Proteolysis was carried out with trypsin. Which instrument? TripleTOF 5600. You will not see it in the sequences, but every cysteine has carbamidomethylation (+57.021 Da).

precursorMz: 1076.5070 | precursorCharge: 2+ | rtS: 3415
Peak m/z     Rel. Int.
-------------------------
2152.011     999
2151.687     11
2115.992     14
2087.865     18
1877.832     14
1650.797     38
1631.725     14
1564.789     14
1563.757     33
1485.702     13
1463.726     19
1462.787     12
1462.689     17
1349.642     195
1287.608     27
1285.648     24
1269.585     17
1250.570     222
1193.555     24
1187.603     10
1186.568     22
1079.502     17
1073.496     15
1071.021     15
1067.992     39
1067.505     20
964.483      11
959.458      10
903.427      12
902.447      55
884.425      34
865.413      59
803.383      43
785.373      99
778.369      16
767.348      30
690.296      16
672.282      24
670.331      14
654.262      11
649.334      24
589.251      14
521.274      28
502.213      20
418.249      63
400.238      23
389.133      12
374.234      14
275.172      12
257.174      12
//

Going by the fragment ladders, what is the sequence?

Precursor record: m/z 1076.5070 | charge 2+ | neutral mass 2150.999 Da.

Take water plus a proton (19.018) as the start and read the y series from the C-terminus:
y2 275.172: +256.154 = a mass that would fit K + Q
y3 374.234: +99.062 = V
y4 521.274: +147.040 = M(+15.99)
y5 649.334: +128.060 = Q
y6 778.369: +129.035 = E
y7 865.413: +87.044 = S
y8 964.483: +99.070 = V
y9 1079.502: +115.019 = D
y10 1193.555: +114.053 = N
y11 1250.570: +57.015 = G
y12 1349.642: +99.072 = V
y14 1563.757: +214.115 = a mass that would fit D + V, or L/I + T
y15 1650.797: +87.040 = S
Subtract the last y ion from the whole peptide (MH+): 501.21 = an unread stretch

b series, N-terminal residue first, counted from a proton (1.007):
b(n) 389.133: +388.126 = an unread stretch
b(n) 502.213: +113.080 = L/I
b(n) 589.251: +87.038 = S
b(n) 690.296: +101.045 = T
b(n) 803.383: +113.087 = L/I
b(n) 902.447: +99.064 = V
b(n) 959.458: +57.011 = G
b(n) 1073.496: +114.038 = N
b(n) 1287.608: +214.112 = a mass that would fit D + V, or L/I + T
b(n) 1631.725: +344.117 = an unread stretch
b(n) 1877.832: +246.107 = a mass that would fit M(+15.99) + V
Last b ion to MH+ minus water: 256.16 = a mass that would fit K + Q

From these steps alone: <388.126>LSTLVGNDVSEQM[Oxidation]V<256.154>. I and L are not distinguished.

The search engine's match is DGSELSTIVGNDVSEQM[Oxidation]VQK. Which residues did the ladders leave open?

- DGSE: calculated 388.123, observed 388.126
- QK: calculated 256.154, observed 256.154
Peptide mass: 2151.000 Da (calculated).

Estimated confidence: high, 99%
Annotated peaks: 275.172 [y2]; 374.234 [y3]; 521.274 [y4]; 649.334 [y5]; 778.369 [y6]; 865.413 [y7]; 964.483 [y8]; 1079.502 [y9]; 1193.555 [y10]; 1250.570 [y11]; 1349.642 [y12]; 1563.757 [y14]; 1650.797 [y15]; 389.133 [b4]; 502.213 [b5]; 589.251 [b6]; 690.296 [b7]; 803.383 [b8]; 902.447 [b9]; 959.458 [b10]; 1073.496 [b11]; 1287.608 [b13]; 1631.725 [b16]; 1877.832 [b18]; 1186.568 [y11-CH4SO]; 672.282 [b7-H2O]; 785.373 [b8-H2O]; 884.425 [b9-H2O]; 1269.585 [b13-H2O]; 1067.505 [parent-H2O^2+]; 1067.992 [parent-NH3^2+]; 2152.011 [parent]